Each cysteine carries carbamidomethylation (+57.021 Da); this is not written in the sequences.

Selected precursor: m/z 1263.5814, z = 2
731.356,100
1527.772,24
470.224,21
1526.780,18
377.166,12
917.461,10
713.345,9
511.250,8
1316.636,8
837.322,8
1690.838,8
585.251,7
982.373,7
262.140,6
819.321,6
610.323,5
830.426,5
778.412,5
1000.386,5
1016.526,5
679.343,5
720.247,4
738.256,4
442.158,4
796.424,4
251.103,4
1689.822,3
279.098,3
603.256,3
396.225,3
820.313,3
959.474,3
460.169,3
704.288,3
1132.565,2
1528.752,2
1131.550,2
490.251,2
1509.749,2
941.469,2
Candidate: DYEGTGDVYPLGQDVSVPGSLN(deam)DK (confidence 0.99)
PTMs: deamidation on N22; Formula: C109H164N26O43; Error: +1.5 ppm; Intensity explained: 86%; Protein match: APP protein (app, Q50JB7); Protein positions: 17-40; Species: Sordaria macrospora
Ions assigned:
731.356,100 "y_7+"
1527.772,24 "y_15+ iso1"
470.224,21 "internal-PGSLN(deam)"
1526.780,18 "y_15+"
377.166,12 "y_3+"
917.461,10 "y_9+"
713.345,9 "y_7-H2O+"
511.250,8 "internal-PLGQD"
1316.636,8 "y_13+"
837.322,8 "b_8+"
1690.838,8 "unknown"
585.251,7 "internal-PGSLN(deam)D"
982.373,7 "b_9-H2O+"
262.140,6 "y_2+"
819.321,6 "b_8-H2O+"
610.323,5 "internal-PLGQDV"
830.426,5 "y_8+"
778.412,5 "unknown"
1000.386,5 "b_9+"
1016.526,5 "y_10+"
679.343,5 "unknown"
720.247,4 "b_7-H2O+"
738.256,4 "b_7+"
442.158,4 "unknown"
796.424,4 "unknown"
251.103,4 "a_2+"
1689.822,3 "y_16+"
279.098,3 "b_2+"
603.256,3 "unknown"
396.225,3 "internal-PLGQ"
820.313,3 "unknown"
959.474,3 "unknown"
460.169,3 "unknown"
704.288,3 "unknown"
1132.565,2 "unknown"
1528.752,2 "unknown"
1131.550,2 "y_11+"
490.251,2 "y_4+"
1509.749,2 "y_15-NH3+"
941.469,2 "unknown"

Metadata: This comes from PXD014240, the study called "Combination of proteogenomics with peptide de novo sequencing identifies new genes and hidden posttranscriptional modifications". Sampled organism(s): Sordaria macrospora. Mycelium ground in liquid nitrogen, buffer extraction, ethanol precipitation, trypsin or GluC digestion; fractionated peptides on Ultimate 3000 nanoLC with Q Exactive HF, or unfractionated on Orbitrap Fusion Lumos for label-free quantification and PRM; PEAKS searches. Recorded for this sample: strain: R19027 (wild type); genotype: wild type; genome: PRJNA391581; material: mycelium; time: 7 days; medium: BMM liquid medium; method: trypsin digestion, pH 8. The peptides result from digestion with trypsin.